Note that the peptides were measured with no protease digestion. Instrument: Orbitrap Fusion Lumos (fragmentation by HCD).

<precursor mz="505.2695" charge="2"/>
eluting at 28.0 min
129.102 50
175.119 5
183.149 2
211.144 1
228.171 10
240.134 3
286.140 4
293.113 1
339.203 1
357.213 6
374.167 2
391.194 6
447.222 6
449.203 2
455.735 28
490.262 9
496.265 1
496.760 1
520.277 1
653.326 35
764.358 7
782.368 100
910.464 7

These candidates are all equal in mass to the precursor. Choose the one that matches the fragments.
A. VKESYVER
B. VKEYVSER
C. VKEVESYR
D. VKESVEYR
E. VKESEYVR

The answer is B. How many b and y ions does each candidate match? 7 for A, 10 for B, 7 for C, 7 for D and 7 for E.

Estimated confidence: 0.99
Assigned peaks:
175.119,y1
211.144,b2-17
228.171,b2
293.113,internal-EY
339.203,b3-18
357.213,b3
374.167,y3-17
391.194,y3
447.222,y7-17^2
455.735,y7^2
490.262,y4
496.265,p-18^2
496.760,p-17^2
520.277,b4
653.326,y5
764.358,y6-18
782.368,y6
910.464,y7